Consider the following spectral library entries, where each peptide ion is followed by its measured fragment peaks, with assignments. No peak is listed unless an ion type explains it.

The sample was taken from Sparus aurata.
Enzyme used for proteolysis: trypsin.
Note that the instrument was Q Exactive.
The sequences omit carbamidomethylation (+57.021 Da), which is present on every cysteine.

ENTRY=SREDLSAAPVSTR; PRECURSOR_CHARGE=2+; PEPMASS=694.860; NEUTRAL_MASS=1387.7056
102.0548(0.36) (immonium E)
175.1182(0.90) (y1)
227.1126(0.40) (b2-NH3)
346.1703(0.22) (y3-NH3)
488.2073(1.00) (b4)
559.3162(0.38) (y5)
630.3538(0.15) (y6)
685.8558(0.40) (p-H2O(2+))
701.3923(0.22) (y7)
788.4202(0.42) (y8)
830.3965(0.55) (b8)
901.5082(0.83) (y9)
1016.5265(0.23) (y10)
1026.5165(0.20) (b10)
1145.5731(0.29) (y11)
Match confidence: near certain

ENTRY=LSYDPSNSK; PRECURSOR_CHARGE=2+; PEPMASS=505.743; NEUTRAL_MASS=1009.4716
70.0657(0.27) (immonium P)
84.0814(0.17) (immonium K-NH3)
86.0969(1.00) (immonium L/I)
87.0558(0.08) (immonium N)
88.0398(0.04) (immonium D)
129.1022(0.20) (y1-H2O)
130.0864(0.07) (y1-NH3)
136.0756(0.40) (immonium Y)
147.1126(0.11) (y1)
173.1283(0.31) (a2)
183.1125(0.04) (b2-H2O)
201.1228(0.16) (b2)
348.1189(0.12) (int. SYD-H2O)
348.1865(0.03) (y3)
366.1294(0.05) (int. SYD)
386.1657(0.04) (int. PSNS)
435.2202(0.04) (y4)
532.2722(0.32) (y5)
647.2966(0.05) (y6)
810.3607(0.04) (y7)
897.3971(0.03) (y8)
Match confidence: near certain

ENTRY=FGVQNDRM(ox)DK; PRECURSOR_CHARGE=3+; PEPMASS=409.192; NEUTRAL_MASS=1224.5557
101.0715(0.09) (immonium Q)
120.0813(1.00) (immonium F)
129.1026(0.40) (y1-H2O)
130.0866(0.12) (y1-NH3)
147.1131(0.16) (y1)
177.1027(0.04) (a2)
205.0980(0.04) (b2)
429.7087(0.04) (y7-CH4SO(2+))
452.7003(0.03) (y7-H2O(2+))
453.1969(0.04) (y7-NH3(2+))
461.7075(0.05) (y7(2+))
507.7539(0.09) (y9-CH4SO(2+))
511.2412(0.03) (y8(2+))
539.7522(0.14) (y9(2+))
730.3515(0.04) (y6-CH4SO)
794.3495(0.04) (y6)
Match confidence: near certain

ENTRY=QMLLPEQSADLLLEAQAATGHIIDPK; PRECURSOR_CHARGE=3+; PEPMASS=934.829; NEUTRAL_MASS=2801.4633
226.1547(0.13) (y2-H2O)
227.1022(0.11) (int. PE)
232.1111(0.18) (a2)
242.0954(0.11) (b2-H2O)
243.0795(0.07) (b2-NH3)
244.1653(1.00) (y2)
245.1314(0.06) (int. ML)
260.1061(0.53) (b2)
355.1603(0.22) (int. PEQ)
355.1797(0.22) (b3-H2O)
356.1634(0.23) (b3-NH3)
359.1913(0.05) (y3)
373.1898(0.82) (b3)
442.1931(0.07) (int. PEQS)
468.2662(0.14) (b4-H2O)
472.2761(0.06) (y4)
486.2737(0.10) (b4)
513.2300(0.05) (int. PEQSA)
585.3596(0.06) (y5)
628.2562(0.30) (int. PEQSAD)
722.4171(0.06) (y6)
880.4946(0.11) (y8)
951.5232(0.16) (y9)
1022.5623(0.15) (y10)
1095.5105(0.07) (b10-H2O)
1113.5231(0.06) (b10)
1150.6239(0.11) (y11)
1208.5986(0.05) (b11-H2O)
1209.6012(0.07) (b11-H2O isotope)
1221.6459(0.23) (y12)
1226.6039(0.05) (b11)
1321.6775(0.05) (b12-H2O)
1350.7013(0.16) (y13)
1463.7859(0.13) (y14)
Match confidence: near certain

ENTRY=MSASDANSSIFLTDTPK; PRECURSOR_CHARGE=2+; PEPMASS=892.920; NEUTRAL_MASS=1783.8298
129.1019(0.31) (y1-H2O)
130.0860(0.11) (y1-NH3)
131.0806(0.10) (int. SA-CO)
147.1124(0.24) (y1)
159.0759(0.32) (int. SA)
181.0965(0.23) (int. TP-H2O)
186.0862(0.10) (int. AN)
191.0842(0.35) (a2)
199.1068(0.12) (int. TP)
201.0685(0.62) (b2-H2O)
203.0658(0.11) (int. SD)
219.0791(0.44) (b2)
226.1542(0.15) (y2-H2O)
244.1647(0.72) (y2)
246.1069(0.11) (int. SAS)
256.0921(0.18) (int. ASD-H2O)
272.1052(0.81) (b3-H2O)
274.1026(0.32) (int. ASD)
290.1161(0.25) (b3)
345.1391(0.09) (int. ASDA)
345.2118(0.41) (y3)
359.1371(0.13) (b4-H2O)
361.1340(0.23) (int. SASD)
377.1464(0.11) (b4)
388.1443(0.11) (int. SDAN)
442.2283(0.10) (y4-H2O)
460.2399(0.18) (y4)
474.1644(0.21) (b5-H2O)
492.1733(0.16) (b5)
545.2001(0.10) (b6-H2O)
561.2855(0.72) (y5)
674.3692(0.49) (y6)
821.4370(1.00) (y7)
934.5205(0.36) (y8)
1021.5520(0.66) (y9)
1090.5702(0.09) (y10-H2O)
1108.5853(0.88) (y10)
1204.6117(0.09) (y11-H2O)
1205.6079(0.22) (y11-NH3)
1222.6278(0.76) (y11)
1293.6635(0.53) (y12)
1408.6851(0.36) (y13)
1478.6990(0.09) (y14-NH3)
1495.7218(0.38) (y14)
1566.7662(0.12) (y15)
Match confidence: near certain